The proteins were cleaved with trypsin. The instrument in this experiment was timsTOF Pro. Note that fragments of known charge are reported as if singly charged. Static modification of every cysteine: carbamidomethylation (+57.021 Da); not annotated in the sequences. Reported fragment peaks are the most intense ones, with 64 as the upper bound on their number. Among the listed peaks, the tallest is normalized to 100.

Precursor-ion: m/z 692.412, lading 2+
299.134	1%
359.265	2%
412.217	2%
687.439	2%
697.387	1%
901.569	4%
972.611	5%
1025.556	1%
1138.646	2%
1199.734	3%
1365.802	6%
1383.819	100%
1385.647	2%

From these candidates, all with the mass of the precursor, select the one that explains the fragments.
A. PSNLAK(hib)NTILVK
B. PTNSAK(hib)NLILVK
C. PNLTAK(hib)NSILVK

A - PSNLAK(hib)NTILVK. How many b and y ions match? 10 for A, 3 for B and 3 for C.

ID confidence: probable
Ion assignments:
359.265: y3
687.439: y6
901.569: y7
972.611: y8
1199.734: y10
299.134: b3
412.217: b4
697.387: b6
1025.556: b9
1138.646: b10
1383.819: prec